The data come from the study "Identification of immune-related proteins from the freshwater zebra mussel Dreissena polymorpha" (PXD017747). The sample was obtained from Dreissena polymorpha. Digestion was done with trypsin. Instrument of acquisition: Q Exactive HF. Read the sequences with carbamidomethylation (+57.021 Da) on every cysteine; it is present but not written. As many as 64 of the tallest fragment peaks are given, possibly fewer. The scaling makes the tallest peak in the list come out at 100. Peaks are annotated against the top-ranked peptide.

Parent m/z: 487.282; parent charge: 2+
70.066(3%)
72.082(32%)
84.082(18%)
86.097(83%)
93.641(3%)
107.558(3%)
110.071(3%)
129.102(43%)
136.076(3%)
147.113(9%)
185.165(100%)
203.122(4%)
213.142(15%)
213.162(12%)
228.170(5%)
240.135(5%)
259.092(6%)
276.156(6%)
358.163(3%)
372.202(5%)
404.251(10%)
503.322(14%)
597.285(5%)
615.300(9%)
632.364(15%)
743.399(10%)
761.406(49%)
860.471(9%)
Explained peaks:
| m/z | ion |
|---|---|
| 147.113 | y1 +K |
| 276.156 | y2 +E |
| 404.251 | y3 +K |
| 503.322 | y4 +V |
| 632.364 | y5 +E |
| 761.406 | y6 +E |
| 860.471 | y7 +V |
| 213.162 | b2 +LV |
| 129.102 | y1-H2O |
| 743.399 | y6-H2O |
| 372.202 | y6-H2O²⁺ |
| 185.165 | a2 |
| 228.170 | VK internal |
| 259.092 | EE internal |
| 358.163 | VEE internal |
| 72.082 | immonium V |
| 84.082 | immonium K-NH3 |
| 86.097 | immonium L/I |
Potential peptides:
  LVEEVKEK (prob. 99%)
Modified residues: none
Calculated monoisotopic mass: 972.5492 Da
Intensity explained: 89%
Bond coverage: 7 of 7
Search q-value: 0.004
Measured neutral mass: 972.549 Da
Residues whose order the peaks leave open: none